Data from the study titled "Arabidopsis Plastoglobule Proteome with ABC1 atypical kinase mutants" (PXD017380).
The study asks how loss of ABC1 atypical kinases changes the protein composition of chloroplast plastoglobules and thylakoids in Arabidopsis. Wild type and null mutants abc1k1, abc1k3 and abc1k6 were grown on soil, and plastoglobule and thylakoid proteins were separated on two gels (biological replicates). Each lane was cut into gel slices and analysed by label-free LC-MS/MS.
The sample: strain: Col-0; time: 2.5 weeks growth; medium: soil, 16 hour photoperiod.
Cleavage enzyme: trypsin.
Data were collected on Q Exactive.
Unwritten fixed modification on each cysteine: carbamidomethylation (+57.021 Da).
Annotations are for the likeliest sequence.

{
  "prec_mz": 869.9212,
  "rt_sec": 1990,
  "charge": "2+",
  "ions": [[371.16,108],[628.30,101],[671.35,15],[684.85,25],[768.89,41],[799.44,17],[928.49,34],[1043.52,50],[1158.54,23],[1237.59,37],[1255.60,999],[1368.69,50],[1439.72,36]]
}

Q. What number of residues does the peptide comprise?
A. The peptide is 15 residues long.

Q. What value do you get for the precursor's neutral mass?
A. Evaluating 2 × (m/z − 1.00728) gives 1737.828 Da.

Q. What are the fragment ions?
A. 671.35 = y5; 799.44 = y6 +K; 928.49 = y7 +E; 1043.52 = y8 +D; 1158.54 = y9 +D; 1255.60 = y10 +P; 628.30 = y10(2+); 1368.69 = y11 +I; 684.85 = y11(2+); 1439.72 = y12 +A; 768.89 = y13(2+) +P; 371.16 = b4; 1237.59 = y10-H2O

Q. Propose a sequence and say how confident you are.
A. DSPAIPDDEKYSFVR (firm)

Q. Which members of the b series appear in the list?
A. b4.